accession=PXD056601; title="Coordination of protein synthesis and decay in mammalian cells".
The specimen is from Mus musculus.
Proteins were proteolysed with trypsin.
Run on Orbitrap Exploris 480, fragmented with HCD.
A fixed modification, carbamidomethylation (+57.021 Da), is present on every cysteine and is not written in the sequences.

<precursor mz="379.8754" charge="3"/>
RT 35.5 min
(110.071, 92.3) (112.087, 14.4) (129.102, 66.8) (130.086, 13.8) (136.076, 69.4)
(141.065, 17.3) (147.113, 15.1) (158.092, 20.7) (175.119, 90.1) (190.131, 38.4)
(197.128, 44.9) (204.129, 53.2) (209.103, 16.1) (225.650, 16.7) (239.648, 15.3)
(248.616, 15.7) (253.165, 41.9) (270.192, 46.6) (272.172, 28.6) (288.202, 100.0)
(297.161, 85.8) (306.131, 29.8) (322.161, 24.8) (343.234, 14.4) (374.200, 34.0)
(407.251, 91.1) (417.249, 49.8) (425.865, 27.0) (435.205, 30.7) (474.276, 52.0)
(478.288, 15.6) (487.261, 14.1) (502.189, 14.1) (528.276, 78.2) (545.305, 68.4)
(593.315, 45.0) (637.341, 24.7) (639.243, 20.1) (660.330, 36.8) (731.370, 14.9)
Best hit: LRHADQEIR
Probability correct: 99%
Modified residues: none
Elemental formula: C47H80N18O15
Calculated monoisotopic mass: 1136.6051 Da
Precursor mass error: -0.6 ppm
Protein: Major vault protein (Mvp, Q9EQK5)
Location: 83-91
Protein's organism: Mus musculus
Order not shown by the fragments: L1-R2
Explained peaks:
- 175.119: y1
- 288.202: y2
- 417.249: y3
- 545.305: y4
- 660.330: y5
- 731.370: y6
- 270.192: b2
- 407.251: b3
- 204.129: b3 2+
- 478.288: b4
- 239.648: b4 2+
- 593.315: b5
- 297.161: b5 2+
- 158.092: y1-NH3
- 528.276: y4-NH3
- 253.165: b2-NH3
- 374.200: p-NH3 3+
- 209.103: HA internal
- 110.071: H immonium
- 112.087: R-NH3 immonium